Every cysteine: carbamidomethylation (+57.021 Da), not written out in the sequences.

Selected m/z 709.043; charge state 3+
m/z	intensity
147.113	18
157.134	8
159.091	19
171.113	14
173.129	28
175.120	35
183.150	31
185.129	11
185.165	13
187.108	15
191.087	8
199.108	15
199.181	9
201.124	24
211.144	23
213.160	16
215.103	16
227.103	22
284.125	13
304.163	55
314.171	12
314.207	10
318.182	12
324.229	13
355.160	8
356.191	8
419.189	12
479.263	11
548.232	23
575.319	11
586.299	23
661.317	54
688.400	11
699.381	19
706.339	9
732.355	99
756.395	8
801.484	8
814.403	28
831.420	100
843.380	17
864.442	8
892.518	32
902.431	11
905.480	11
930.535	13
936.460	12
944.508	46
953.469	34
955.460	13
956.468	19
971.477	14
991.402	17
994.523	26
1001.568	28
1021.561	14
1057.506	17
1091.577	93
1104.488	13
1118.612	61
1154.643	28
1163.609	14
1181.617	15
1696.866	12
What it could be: {"LANGISEAGGTPLLVALEDER": "99%"}
Modifications: none
Chemical formula: C91H153N25O33
Backbone bonds with an ion: 12 of 20
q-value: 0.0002
Precursor neutral mass: 2124.107 Da
Fragment assignments:
175.12	y1
304.16	y2
419.19	y3
548.23	y4
661.32	y5
732.36	y6
831.42	y7
944.51	y8
1154.64	y10
185.13	b2
356.19	b4
756.40	b8
971.48	b11
1181.62	b13
814.40	y7-NH3
953.47	b11-H2O
1163.61	b13-H2O
157.13	a2
171.11	internal GI
173.13	internal IS-CO
183.15	internal PL-CO
185.17	internal LV-CO
199.11	internal TP
201.12	internal IS
211.14	internal PL
213.16	internal LV
314.17	internal ALE
324.23	internal PLL

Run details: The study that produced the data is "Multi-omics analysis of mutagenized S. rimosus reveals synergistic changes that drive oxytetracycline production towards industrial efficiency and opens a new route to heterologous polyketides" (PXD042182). Source organism: Streptomyces rimosus subsp. rimosus. Recorded for this sample: material: cells. The protein sample was treated with trypsin for digestion. Data were collected on Q Exactive HF. Peaks come from MaxQuant's processed lists, in which most multiply charged fragments are given as 1+.